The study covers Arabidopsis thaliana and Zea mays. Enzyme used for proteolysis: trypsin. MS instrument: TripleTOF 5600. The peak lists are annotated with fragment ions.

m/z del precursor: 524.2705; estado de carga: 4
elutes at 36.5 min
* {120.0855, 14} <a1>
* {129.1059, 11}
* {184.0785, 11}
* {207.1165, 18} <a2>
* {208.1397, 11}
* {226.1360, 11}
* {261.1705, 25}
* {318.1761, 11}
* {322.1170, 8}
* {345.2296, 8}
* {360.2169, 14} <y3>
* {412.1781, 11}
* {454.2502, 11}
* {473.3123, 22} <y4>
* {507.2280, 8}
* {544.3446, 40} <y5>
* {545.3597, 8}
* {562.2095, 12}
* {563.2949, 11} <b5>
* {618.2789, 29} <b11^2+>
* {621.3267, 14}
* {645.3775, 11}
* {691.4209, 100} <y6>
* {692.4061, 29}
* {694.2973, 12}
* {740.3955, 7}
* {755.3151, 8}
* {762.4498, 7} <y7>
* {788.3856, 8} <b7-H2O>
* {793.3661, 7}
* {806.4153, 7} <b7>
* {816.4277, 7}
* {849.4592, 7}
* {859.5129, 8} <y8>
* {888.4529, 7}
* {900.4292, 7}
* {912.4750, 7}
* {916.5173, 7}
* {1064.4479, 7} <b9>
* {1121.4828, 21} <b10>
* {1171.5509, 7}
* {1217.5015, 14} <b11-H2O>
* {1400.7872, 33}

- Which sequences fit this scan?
  FSTQVKDEEGNPAFALVNK (confident, 99%)

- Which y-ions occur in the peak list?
  y3, y4, y5, y6, y7 and y8.